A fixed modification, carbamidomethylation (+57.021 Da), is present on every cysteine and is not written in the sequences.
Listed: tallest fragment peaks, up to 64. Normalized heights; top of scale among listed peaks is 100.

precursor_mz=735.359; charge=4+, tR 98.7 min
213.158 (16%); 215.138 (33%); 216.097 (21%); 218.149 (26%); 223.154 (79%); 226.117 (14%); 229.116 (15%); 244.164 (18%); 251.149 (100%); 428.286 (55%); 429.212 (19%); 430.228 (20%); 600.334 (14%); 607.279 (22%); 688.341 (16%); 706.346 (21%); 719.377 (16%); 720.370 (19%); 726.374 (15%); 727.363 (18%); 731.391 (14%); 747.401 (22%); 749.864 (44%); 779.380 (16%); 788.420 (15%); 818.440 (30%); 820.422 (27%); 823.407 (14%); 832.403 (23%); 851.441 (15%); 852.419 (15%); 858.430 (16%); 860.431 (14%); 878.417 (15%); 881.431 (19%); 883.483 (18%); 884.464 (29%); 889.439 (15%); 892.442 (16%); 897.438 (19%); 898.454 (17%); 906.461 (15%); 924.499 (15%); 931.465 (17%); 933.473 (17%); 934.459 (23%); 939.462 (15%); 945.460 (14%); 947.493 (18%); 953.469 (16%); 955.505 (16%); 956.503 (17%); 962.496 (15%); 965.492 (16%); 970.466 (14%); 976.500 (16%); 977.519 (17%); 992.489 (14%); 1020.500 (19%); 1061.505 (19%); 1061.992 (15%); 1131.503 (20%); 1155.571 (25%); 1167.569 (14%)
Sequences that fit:
- HLPGTDVHVLN(+0.98)DADAAGVAEAHFGDPLAK [0.70]
Precursor neutral mass: 2937.407 Da
Peak identities:
ion	m/z
internal VL	213.16
y2	218.15
a2	223.15
internal LN(+0.98)	229.12
b2	251.15
y4	428.29
b8^2+	429.21
y6	600.33
internal PGTDVH	607.28
b7	720.37
y15^2+	727.36
y7	747.40
y17^2+	820.42
y8	884.46
b18^2+	892.44
b28^3+	931.47
y28^3+	934.46
y9	955.51
b9	956.50
b20^2+	992.49
y11	1155.57
b11-NH3	1167.57

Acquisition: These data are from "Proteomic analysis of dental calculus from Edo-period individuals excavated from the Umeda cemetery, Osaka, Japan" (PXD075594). Enzyme: trypsin. Which instrument and fragmentation? Q Exactive Plus and HCD.